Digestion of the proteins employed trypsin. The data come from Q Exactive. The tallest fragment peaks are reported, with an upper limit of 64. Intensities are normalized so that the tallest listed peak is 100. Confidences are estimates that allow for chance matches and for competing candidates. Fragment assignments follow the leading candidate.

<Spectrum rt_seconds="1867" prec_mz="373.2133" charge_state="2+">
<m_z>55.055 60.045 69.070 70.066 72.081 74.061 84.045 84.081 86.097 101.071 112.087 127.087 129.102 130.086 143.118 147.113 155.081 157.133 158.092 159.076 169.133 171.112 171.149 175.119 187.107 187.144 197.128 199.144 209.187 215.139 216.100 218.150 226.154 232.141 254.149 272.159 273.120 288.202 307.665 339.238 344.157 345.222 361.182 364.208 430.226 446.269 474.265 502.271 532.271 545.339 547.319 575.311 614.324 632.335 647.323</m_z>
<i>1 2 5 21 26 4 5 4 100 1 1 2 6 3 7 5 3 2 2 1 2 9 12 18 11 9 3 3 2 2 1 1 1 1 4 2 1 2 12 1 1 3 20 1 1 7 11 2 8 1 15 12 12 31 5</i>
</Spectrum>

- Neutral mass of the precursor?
  Evaluating 2 × (m/z − 1.00728) gives 744.412 Da.

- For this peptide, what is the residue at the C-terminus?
  Arginine [R].

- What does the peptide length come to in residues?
  Number of residues: 7.

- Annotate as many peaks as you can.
  86.097 = Imm-L/I; 632.335 = y6; 361.182 = y3; 175.119 = y1; 307.665 = y6-H2O 2+; 575.311 = y5; 614.324 = y6-H2O; 474.265 = y4; 187.144 = int TI-CO; 171.112 = b2; 143.118 = a2; 74.061 = Imm-T; 254.149 = b3-H2O; 197.128 = int TI-H2O; 215.139 = int TI; 272.159 = b3; 158.092 = y1-NH3; 344.157 = y3-NH3; 364.208 = precursor-H2O 2+; 159.076 = int GT; 273.120 = y2-NH3; 112.087 = Imm-R-NH3

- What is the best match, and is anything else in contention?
  IGTIADR, 98%

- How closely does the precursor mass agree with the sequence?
  Calc. m/z 373.2138, error -1.3 ppm.